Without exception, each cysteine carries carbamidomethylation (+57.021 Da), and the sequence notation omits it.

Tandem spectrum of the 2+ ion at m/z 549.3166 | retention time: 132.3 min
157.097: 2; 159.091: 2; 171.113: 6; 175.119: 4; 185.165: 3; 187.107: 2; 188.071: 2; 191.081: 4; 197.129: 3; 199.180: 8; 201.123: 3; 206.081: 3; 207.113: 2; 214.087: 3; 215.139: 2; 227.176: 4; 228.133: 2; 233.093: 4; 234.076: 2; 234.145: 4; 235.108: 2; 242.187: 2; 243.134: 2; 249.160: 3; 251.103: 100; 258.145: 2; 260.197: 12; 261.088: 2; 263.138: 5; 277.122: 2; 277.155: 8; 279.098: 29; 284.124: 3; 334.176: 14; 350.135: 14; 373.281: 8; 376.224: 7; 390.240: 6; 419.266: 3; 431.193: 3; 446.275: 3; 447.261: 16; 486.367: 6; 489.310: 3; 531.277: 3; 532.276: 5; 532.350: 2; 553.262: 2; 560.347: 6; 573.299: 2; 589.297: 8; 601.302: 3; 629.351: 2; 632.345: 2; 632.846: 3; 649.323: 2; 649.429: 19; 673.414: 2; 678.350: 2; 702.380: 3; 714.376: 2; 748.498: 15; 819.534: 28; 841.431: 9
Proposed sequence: DYAVYLILK
Confidence: 99%
PTMs: none | Elemental formula: C54H84N10O14 | Explained intensity: 73% | Backbone bonds with an ion: 6 of 8 | Taxon: Aquifex aeolicus | Observed mass: 1096.619 Da | Peptide ends: one end was not made by the enzyme | Residues whose order the peaks leave open: D1-Y2, L8-K9
Peaks accounted for:
157.097: 2 = ?; 159.091: 2 = ?; 171.113: 6 = int AV; 175.119: 4 = ?; 185.165: 3 = ?; 187.107: 2 = ?; 188.071: 2 = ?; 191.081: 4 = ?; 197.129: 3 = ?; 199.180: 8 = int LI-28; 201.123: 3 = ?; 206.081: 3 = ?; 207.113: 2 = int YA-28; 214.087: 3 = ?; 215.139: 2 = ?; 227.176: 4 = int LI; 228.133: 2 = ?; 233.093: 4 = ?; 234.076: 2 = ?; 234.145: 4 = ?; 235.108: 2 = int YA; 242.187: 2 = y2-18; 243.134: 2 = ?; 249.160: 3 = int YL-28; 251.103: 100 = a2; 258.145: 2 = ?; 260.197: 12 = y2; 261.088: 2 = b2-18; 263.138: 5 = int VY; 277.122: 2 = ?; 277.155: 8 = int YL; 279.098: 29 = b2; 284.124: 3 = ?; 334.176: 14 = int YAV; 350.135: 14 = b3; 373.281: 8 = y3; 376.224: 7 = int VYL; 390.240: 6 = int YLI; 419.266: 3 = ?; 431.193: 3 = b4-18; 446.275: 3 = ?; 447.261: 16 = int AVYL; 486.367: 6 = y4; 489.310: 3 = int VYLI; 531.277: 3 = ?; 532.276: 5 = ?; 532.350: 2 = ?; 553.262: 2 = ?; 560.347: 6 = ?; 573.299: 2 = ?; 589.297: 8 = ?; 601.302: 3 = ?; 629.351: 2 = ?; 632.345: 2 = ?; 632.846: 3 = ?; 649.323: 2 = ?; 649.429: 19 = y5; 673.414: 2 = ?; 678.350: 2 = ?; 702.380: 3 = ?; 714.376: 2 = ?; 748.498: 15 = y6; 819.534: 28 = y7; 841.431: 9 = ?

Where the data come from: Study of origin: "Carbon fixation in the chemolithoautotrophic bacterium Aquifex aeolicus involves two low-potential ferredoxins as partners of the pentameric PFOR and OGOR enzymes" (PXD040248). Sample from Aquifex aeolicus. Recorded for this sample: strain: VF5; material: cells; medium: SME mineral medium with thiosulfate under H2/CO2; time: late exponential phase; extract: total protein extract (5% SDS), S-Trap digestion. Cleavage enzyme: trypsin. These are HCD spectra acquired on Q Exactive.